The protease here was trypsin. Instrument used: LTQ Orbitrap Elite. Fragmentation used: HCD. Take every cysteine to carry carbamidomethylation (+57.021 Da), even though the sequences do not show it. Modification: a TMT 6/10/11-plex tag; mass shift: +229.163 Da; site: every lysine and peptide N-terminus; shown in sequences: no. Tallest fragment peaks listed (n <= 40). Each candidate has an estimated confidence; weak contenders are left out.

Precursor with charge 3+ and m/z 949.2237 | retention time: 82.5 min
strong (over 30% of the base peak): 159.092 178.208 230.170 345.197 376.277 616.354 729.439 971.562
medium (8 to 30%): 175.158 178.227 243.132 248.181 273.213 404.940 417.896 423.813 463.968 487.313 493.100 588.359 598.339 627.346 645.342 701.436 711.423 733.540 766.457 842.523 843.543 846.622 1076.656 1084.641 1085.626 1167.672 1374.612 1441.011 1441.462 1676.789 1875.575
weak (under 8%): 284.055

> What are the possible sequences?
N(+0.98)GLTLIELWEGLTVDDIKK - 99%

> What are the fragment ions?
intact tag (230.170), b1+ (345.197), b5+ (729.439), b7+ (971.562), imm W (159.092), y1+ (376.277), b4+ (616.354), b6+ (842.523), b8+ (1084.641), b4-H2O+ (598.339), y5+ (1076.656), y3++ (423.813), b5-H2O+ (711.423), a3+ (487.313), y3+ (846.622), a5+ (701.436), y2+ (733.540), a4+ (588.359)

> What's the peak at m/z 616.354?
The peak at m/z 616.354 comes from b4+, that is, the first 4 residues (NGLT), charge 1+.

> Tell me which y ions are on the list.
y1, y2, y3 and y5.

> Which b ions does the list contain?
b1, b4, b5, b6, b7 and b8.

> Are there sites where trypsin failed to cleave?
1 missed, following K18.